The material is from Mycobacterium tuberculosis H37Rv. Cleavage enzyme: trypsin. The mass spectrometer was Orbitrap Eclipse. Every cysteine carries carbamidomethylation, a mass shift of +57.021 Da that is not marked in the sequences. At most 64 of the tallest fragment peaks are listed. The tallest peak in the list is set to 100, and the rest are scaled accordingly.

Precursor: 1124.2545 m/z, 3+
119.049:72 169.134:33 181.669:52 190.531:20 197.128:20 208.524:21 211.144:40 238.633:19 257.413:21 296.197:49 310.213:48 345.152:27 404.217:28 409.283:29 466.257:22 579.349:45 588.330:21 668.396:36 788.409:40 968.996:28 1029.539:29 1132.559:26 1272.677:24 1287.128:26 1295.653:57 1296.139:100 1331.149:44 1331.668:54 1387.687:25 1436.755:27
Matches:
* IPVVSTLAPDADGVVHNINADTAAAAVAEALGAEK | 0.90
Chemical formula: C146H240N40O51; Calculated monoisotopic mass: 3369.7416 Da; Matched intensity: 54%; Backbone bonds with an ion: 12 of 34; Organism: Mycobacterium tuberculosis; Precursor neutral mass: 3369.742 Da; Residues whose order the peaks leave open: I1-P2, S5-L7, P9-V15, H16-A20, T22-A24, A25-V27, A28-E29, A30-L31, G32-K35
Assigned peaks: y4 404.217; y6 588.330; y8 788.409; y11 1029.539; y14 1272.677; y15 1387.687; y20++ 968.996; y27++ 1295.653; y28++ 1331.149; b2 211.144; b3 310.213; b4 409.283; y27-NH3++ 1287.128; b6-H2O 579.349; PV-CO internal 169.134; PV internal 197.128; PVV internal 296.197